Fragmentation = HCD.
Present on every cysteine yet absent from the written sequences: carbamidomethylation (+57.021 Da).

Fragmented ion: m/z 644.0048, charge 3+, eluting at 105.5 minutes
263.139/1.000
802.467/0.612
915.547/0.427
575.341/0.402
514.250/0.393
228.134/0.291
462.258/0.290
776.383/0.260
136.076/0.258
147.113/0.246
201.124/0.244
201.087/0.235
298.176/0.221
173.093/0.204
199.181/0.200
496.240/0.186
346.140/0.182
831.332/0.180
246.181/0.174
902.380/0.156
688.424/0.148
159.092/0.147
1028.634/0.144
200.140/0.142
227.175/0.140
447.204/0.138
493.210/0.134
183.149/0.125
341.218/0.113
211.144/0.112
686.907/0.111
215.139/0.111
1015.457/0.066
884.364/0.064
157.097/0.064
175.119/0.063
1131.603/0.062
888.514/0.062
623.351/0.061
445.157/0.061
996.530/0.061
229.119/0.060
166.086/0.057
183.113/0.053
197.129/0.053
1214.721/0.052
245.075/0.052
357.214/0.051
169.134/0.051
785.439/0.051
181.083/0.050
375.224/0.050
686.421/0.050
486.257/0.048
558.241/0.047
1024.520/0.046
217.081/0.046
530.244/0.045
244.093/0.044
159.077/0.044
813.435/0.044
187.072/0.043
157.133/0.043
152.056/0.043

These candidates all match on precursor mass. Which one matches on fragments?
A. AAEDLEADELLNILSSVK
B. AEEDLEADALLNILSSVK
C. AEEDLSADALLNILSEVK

C = AEEDLSADALLNILSEVK. A count of matched b and y ions gives 2 for A, 5 for B and 15 for C.

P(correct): 0.99
Interpreted peaks: y(1) 147.113; a(2) 173.093; b(2) 201.087; y(2) 246.181; internal-LLN 341.218; y(3)-H2O 357.214; y(3) 375.224; b(4) 445.157; y(4) 462.258; a(5) 530.244; b(5) 558.241; y(5) 575.341; y(6) 688.424; y(7)-NH3 785.439; y(7) 802.467; b(8) 831.332; b(9)-H2O 884.364; b(9) 902.380; y(8) 915.547; b(10) 1015.457; y(9) 1028.634